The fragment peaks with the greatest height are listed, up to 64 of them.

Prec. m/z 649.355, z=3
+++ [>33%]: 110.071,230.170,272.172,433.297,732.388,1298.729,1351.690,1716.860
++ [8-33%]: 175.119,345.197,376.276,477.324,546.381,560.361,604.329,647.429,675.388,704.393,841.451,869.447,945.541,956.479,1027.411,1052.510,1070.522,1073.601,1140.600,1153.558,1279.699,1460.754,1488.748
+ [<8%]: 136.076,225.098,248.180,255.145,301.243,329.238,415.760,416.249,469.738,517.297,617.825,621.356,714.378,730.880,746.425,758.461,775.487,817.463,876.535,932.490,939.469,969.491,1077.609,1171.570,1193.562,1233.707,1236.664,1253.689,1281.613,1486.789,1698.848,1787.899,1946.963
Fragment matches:
  376.28 y1 +K[TMT6plex]
  433.30 y2 +G
  546.38 y3 +L
  647.43 y4 +T
  775.49 y5 +Q
  876.54 y6 +T
  1077.61 y8 +SN
  416.25 b1 +[TMT6plex]-W
  517.30 b2 +T
  604.33 b3 +S
  732.39 b4 +Q
  869.45 b5 +H
  956.48 b6 +S
  1070.52 b7 +N
  1171.57 b8 +T
  758.46 y5-NH3
  714.38 b4-H2O
  469.74 b6-H2O++
  1052.51 b7-H2O
  1153.56 b8-H2O
  1281.61 b9-H2O
  704.39 a4
  841.45 a5
  110.07 H immonium
  230.17 cleaved tag
Best candidate: [TMT6plex]-WTSQHSNTQTLGK[TMT6plex]
How sure: 99%
Close rivals: n/a
PTMs: a TMT 6/10/11-plex tag on the N-terminus and a TMT 6/10/11-plex tag on K13 | Formula: C79[13C]8H138N22[15N]2O26 | Intensity explained: 40% | Taxon: Homo sapiens | Order not fixed by the main ion series: none

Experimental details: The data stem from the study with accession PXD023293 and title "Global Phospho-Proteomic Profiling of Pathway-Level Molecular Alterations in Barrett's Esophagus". Material from Homo sapiens was analysed. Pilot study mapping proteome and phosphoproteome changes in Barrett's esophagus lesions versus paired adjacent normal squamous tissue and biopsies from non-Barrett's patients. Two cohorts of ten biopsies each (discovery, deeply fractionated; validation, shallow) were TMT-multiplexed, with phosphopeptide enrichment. Conditions of this sample: material: esophageal biopsy; multiplexed: Barrett's esophagus, paired adjacent normal and non-Barrett's control biopsies. Proteins were digested with trypsin. Instrument | Q Exactive HF-X. The peak lists were processed by MaxQuant, which moves fragments of known charge to their 1+ m/z.